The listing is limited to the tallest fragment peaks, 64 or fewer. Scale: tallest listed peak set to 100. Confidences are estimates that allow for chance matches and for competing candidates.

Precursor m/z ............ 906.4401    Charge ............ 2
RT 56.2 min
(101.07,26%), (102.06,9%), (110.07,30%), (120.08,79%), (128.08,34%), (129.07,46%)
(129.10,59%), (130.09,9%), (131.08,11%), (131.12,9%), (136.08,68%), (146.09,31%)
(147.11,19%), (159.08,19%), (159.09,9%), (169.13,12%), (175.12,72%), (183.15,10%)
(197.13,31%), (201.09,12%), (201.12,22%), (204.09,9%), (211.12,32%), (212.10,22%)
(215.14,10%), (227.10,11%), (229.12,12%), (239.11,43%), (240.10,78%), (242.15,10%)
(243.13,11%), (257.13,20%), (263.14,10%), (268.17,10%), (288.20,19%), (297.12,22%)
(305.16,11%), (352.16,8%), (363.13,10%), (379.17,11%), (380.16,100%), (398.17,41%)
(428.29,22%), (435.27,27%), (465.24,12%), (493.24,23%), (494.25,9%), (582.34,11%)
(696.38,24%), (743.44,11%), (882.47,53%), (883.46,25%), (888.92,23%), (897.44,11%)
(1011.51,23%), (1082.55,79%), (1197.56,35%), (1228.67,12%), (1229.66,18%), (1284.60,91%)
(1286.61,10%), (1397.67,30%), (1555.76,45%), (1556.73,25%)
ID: QQGTLSDAEWNFFLR (prob. 0.99)
Elemental formula: C82H118N22O25
Mass error: +1.0 ppm
Explained intensity: 53%
Bond coverage: 11 of 14
Measured neutral mass: 1810.866 Da
Assignments:
175.12: y1
288.20: y2
435.27: y3
582.34: y4
696.38: y5
882.47: y6
1011.51: y7
1082.55: y8
1197.56: y9
1284.60: y10
1555.76: y13
257.13: b2
239.11: b2-H2O
240.10: b2-NH3
297.12: b3-NH3
398.17: b4-NH3
101.07: a1
897.44: p-H2O(2+)
131.08: int. GT-CO
159.08: int. GT
197.13: int. TL-H2O
201.09: int. AE
201.12: int. LS
215.14: int. TL
102.06: E immonium
120.08: F immonium
159.09: W immonium

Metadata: Species of origin: Homo sapiens. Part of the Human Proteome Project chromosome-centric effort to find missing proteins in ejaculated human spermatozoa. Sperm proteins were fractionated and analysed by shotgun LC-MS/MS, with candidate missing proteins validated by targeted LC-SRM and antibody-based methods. The sample: material: ejaculated spermatozoa. Digestion: trypsin. Note that fragmentation was by HCD.